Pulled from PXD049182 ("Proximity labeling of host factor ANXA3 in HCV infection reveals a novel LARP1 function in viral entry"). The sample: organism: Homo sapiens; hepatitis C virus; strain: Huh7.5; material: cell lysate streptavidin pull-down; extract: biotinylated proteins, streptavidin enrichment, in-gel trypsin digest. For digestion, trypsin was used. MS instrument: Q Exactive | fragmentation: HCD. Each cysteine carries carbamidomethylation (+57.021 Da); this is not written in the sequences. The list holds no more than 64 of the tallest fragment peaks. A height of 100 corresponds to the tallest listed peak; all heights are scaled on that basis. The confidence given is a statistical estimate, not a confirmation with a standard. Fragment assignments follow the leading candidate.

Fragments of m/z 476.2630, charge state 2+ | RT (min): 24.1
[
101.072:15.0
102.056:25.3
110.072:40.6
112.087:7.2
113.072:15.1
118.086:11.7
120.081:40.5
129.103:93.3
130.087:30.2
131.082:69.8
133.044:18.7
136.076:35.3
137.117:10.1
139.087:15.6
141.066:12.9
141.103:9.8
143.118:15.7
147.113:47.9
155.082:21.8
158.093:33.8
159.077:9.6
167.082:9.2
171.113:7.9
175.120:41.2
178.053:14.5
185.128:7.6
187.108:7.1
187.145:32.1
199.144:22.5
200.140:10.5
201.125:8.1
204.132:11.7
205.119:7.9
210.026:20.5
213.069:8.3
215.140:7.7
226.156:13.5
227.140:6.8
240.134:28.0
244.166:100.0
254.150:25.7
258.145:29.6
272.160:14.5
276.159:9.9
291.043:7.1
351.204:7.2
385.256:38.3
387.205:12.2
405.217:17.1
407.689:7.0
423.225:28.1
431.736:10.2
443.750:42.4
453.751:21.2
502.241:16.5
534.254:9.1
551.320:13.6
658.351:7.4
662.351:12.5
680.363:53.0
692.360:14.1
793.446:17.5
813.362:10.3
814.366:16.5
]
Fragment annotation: 147.11 [y_1]; 204.13 [y_2]; 258.15 [b_2]; 405.22 [b_3]; 129.10 [y_1-18]; 130.09 [y_1-17]; 187.11 [y_2-17]; 240.13 [b_2-18]; 387.21 [b_3-18]; 102.06 [imm E]; 120.08 [imm F]
Call: KEFIETGK (prob. 90%)
Mods: none | Elemental formula: C43H70N10O14 | Error: +4.4 ppm | Protein match: ATP-binding cassette sub-family C member 2 (ABCC2, Q92887) | Location: 954-961 | Measured neutral mass: 950.511 Da